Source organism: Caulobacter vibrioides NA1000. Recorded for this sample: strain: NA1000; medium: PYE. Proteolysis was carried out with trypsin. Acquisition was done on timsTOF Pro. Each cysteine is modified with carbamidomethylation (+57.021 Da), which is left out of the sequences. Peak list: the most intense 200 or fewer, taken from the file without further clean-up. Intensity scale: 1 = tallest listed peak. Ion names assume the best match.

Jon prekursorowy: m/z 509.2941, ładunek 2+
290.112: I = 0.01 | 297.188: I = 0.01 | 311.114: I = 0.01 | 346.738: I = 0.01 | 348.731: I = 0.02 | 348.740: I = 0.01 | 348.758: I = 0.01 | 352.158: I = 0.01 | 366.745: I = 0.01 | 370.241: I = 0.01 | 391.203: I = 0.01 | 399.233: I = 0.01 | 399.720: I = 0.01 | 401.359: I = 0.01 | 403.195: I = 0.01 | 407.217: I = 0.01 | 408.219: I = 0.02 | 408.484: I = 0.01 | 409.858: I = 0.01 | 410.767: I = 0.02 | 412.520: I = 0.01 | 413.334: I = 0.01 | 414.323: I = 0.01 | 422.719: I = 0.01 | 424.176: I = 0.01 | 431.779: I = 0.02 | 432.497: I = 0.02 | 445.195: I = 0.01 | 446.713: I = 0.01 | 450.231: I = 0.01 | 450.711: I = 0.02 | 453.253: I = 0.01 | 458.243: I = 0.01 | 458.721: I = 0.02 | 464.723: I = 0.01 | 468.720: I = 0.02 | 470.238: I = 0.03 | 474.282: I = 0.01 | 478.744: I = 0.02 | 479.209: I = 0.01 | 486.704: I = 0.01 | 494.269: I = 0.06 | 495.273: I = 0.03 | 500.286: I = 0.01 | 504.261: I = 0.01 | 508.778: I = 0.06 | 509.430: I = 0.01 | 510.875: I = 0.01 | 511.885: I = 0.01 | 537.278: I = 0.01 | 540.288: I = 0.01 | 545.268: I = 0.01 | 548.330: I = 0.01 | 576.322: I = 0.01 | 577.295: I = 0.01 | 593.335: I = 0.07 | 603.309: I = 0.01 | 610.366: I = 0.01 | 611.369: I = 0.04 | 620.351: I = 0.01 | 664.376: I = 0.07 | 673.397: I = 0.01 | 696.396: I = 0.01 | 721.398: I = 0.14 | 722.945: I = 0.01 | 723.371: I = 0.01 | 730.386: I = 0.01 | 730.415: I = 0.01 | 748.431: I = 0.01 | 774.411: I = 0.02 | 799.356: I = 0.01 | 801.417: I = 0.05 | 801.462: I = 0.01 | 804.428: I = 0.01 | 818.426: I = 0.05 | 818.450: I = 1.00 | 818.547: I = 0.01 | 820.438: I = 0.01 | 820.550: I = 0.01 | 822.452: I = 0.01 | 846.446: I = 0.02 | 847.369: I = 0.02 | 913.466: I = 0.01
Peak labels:
m/z 494.269: y4+
m/z 593.335: y5+ +V
m/z 664.376: y6+ +A
m/z 721.398: y7+ +G
m/z 818.450: y8+ +P
m/z 297.188: b3+ +AKP
m/z 801.417: y8-NH3+
m/z 408.219: b5-NH3+
m/z 500.286: precursor-H2O++
m/z 495.273: y4+ iso1
Interpretation: AKPGAVFTAR
Match probability: 99%
Other possibilities: none found
Theoretical neutral mass: 1016.5767 Da
Error: -3.0 ppm
Backbone bonds with an ion: 5 of 9
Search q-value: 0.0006
Organism: Caulobacter vibrioides
Specificity: one end was not made by the enzyme